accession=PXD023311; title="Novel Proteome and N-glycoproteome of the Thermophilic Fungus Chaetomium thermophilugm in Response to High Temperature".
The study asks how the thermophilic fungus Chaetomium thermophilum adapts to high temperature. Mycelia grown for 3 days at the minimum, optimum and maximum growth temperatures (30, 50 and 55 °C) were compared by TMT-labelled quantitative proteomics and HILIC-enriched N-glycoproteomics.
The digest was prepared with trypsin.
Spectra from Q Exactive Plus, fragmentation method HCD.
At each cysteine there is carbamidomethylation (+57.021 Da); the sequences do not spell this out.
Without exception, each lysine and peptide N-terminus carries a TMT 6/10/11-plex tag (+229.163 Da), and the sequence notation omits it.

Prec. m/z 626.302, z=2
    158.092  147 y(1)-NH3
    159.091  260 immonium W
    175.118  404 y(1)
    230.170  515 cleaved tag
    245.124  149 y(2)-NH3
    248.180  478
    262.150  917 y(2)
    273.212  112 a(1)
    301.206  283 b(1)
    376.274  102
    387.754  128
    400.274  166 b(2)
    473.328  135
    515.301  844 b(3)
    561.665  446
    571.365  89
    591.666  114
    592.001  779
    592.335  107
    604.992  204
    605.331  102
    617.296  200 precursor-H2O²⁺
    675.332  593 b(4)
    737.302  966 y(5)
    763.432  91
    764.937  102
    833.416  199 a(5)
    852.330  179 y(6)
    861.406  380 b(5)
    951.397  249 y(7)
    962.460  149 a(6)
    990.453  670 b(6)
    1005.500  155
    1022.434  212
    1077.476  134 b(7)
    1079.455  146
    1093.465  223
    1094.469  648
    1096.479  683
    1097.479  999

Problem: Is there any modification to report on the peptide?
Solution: No modification to report.

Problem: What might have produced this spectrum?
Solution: AVDCWESR
Confidence in the match: 99%
Alternative assignments: none found

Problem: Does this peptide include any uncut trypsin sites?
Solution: The peptide contains none.

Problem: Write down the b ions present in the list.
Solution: b1, b2, b3, b4, b5, b6 and b7.

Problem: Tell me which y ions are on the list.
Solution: y1, y2, y5, y6 and y7.